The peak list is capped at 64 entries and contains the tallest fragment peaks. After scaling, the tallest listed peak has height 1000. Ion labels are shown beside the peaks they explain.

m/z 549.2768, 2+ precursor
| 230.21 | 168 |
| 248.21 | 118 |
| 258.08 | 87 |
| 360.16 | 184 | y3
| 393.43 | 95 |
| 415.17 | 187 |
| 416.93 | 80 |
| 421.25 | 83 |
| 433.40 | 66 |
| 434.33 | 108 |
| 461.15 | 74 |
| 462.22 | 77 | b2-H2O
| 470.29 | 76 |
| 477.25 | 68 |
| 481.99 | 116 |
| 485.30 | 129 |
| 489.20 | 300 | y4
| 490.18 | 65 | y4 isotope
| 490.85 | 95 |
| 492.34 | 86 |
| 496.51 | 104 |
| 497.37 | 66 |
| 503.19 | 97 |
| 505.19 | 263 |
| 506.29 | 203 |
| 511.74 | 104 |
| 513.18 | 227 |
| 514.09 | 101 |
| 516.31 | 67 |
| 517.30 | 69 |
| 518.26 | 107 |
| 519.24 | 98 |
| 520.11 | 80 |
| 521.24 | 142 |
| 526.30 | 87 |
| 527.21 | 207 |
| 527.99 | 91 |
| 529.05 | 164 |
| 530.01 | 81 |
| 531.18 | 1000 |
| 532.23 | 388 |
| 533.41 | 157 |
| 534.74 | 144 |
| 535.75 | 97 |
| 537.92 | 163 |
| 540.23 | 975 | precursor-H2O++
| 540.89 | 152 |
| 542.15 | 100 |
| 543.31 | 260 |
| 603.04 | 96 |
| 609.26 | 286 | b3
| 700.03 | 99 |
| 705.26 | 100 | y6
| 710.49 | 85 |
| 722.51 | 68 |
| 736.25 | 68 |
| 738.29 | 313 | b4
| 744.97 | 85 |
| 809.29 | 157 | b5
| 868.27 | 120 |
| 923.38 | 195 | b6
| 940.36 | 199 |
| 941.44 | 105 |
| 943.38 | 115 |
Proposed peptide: (tmt)-YSEEANR
How sure: 95%
Competing matches: n/a
Molecular formula: C43[13C]4H73N12[15N]O17
Mass error: +3.5 ppm
Backbone bonds with an ion: 5 of 6
Source protein: ERO1-like protein alpha (Ero1a, Q8R180)
Measured neutral mass: 1096.539 Da
Order not fixed by the main ion series: S2-E3

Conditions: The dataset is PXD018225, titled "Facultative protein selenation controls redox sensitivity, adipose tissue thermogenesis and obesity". This one is from Mus musculus. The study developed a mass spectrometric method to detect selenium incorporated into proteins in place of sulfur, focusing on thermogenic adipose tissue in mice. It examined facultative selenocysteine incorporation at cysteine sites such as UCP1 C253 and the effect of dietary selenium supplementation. Protease: trypsin. The instrument in this experiment was LTQ Orbitrap Velos; ions were fragmented by CID. Fragment m/z values are accurate only to about 0.5.